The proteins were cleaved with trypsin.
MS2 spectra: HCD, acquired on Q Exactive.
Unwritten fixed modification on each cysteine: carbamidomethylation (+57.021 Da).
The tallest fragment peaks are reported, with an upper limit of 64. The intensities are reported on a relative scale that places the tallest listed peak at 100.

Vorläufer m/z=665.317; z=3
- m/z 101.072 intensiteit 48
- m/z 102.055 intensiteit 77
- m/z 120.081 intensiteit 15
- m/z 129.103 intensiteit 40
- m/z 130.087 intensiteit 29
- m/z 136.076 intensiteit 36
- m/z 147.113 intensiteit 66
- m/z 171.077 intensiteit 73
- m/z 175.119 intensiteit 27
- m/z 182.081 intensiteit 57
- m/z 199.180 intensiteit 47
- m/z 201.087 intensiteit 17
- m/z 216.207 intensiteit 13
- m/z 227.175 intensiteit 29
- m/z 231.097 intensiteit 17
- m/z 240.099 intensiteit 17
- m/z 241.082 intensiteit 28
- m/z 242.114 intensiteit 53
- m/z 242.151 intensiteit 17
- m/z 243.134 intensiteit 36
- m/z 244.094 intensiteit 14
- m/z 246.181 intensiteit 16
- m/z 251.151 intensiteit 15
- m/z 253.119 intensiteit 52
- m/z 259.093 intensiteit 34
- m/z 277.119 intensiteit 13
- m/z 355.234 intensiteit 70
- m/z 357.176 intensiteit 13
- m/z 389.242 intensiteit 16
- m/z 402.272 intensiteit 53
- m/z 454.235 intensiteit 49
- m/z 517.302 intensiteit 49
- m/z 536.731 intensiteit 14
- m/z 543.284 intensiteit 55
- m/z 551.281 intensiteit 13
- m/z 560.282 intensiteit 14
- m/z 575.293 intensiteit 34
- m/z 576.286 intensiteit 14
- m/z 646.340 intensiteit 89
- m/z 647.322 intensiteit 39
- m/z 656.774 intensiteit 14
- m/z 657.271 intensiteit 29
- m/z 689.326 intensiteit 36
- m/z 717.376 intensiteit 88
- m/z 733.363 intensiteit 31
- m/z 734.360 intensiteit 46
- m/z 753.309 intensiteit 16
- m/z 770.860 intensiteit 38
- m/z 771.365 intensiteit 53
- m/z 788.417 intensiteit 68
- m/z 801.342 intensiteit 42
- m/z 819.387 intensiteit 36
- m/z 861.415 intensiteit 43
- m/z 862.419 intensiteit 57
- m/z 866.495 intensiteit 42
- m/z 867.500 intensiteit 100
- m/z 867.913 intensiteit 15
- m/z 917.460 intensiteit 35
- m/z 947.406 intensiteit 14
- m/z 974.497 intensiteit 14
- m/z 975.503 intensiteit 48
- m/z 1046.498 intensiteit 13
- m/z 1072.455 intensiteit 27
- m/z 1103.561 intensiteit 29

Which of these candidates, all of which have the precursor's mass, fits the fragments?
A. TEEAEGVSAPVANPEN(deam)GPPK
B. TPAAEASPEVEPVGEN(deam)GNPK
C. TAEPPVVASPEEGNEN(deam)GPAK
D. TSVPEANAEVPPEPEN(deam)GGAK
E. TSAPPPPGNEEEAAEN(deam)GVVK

The answer is E.

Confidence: firm, 99%
Peak assignments: y1 = 147.113, y2 = 246.181, y4 = 402.272, y5 = 517.302, y6 = 646.340, y7 = 717.376, y8 = 788.417, y9 = 917.460, y10 = 1046.498, y15^2+ = 770.860, y17^2+ = 867.913, b4 = 357.176, b5 = 454.235, b6 = 551.281, b9 = 819.387, y1-H2O = 129.103, y1-NH3 = 130.087, b2-H2O = 171.077, b3-H2O = 242.114, PPPPGN internal = 560.282, immonium E = 102.055, y15^2+ isotope = 771.365